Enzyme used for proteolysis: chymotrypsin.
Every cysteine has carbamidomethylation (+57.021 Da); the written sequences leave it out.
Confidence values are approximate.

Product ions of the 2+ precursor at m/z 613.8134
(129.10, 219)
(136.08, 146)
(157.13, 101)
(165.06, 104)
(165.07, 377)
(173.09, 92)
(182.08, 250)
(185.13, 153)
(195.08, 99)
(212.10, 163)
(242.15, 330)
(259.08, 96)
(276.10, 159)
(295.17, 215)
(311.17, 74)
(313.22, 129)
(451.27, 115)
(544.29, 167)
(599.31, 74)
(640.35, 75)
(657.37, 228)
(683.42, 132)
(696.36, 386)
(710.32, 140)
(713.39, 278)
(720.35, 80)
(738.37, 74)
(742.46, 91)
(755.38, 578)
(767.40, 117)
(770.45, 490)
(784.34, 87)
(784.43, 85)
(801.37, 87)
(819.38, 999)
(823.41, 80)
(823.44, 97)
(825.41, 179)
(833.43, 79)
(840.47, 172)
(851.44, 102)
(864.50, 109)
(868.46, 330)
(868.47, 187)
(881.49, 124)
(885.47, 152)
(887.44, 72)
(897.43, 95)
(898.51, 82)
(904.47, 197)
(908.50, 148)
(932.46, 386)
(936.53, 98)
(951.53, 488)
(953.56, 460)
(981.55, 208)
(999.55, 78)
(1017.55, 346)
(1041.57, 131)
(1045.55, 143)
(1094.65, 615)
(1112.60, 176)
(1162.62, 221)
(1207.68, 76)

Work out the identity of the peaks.
y1 182.08 | y2 295.17 | y7 864.50 | y8 951.53 | b2 276.10 | b7 819.38 | b8 932.46 | b9 1045.55 | b2-CH4SO 212.10 | b2-NH3 259.08 | b6-CH4SO 640.35 | b7-CH4SO 755.38 | b7-H2O 801.37 | b8-CH4SO 868.47 | b9-CH4SO 981.55 | a8 904.47 | a9 1017.55 | Imm-Y 136.08

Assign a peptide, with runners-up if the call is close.
#1 M(+15.99)QSGRKDILY [99%]